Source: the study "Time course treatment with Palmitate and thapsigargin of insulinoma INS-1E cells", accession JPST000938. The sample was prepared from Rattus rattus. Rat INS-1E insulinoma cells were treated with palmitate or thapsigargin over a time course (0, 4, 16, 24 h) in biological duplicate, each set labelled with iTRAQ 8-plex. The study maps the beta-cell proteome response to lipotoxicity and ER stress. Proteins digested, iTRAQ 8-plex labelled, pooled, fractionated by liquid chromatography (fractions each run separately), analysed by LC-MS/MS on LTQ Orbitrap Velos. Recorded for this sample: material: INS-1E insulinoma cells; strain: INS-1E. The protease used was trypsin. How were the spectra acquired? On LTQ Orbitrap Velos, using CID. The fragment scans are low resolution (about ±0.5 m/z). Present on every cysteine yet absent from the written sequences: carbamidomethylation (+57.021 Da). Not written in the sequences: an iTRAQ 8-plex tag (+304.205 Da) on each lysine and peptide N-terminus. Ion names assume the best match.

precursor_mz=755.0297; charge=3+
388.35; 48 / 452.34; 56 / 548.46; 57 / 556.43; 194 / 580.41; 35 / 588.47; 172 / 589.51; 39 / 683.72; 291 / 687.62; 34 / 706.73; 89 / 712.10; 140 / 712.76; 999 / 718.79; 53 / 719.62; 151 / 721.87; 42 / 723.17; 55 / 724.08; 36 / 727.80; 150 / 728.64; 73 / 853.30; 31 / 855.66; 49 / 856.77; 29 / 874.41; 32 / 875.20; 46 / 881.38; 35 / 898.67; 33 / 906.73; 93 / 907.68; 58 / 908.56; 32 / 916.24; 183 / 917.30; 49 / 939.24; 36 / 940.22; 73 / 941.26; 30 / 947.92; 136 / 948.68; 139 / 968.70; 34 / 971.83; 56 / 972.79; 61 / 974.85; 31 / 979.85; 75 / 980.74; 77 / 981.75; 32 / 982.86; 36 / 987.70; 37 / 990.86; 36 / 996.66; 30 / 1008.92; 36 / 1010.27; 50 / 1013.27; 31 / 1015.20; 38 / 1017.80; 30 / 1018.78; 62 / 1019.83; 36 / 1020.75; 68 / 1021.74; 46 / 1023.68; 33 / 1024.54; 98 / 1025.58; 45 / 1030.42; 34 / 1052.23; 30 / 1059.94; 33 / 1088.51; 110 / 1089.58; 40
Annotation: nothing assigned
Putative IDs: no peptide assigned
Precursor neutral mass: 2262.067 Da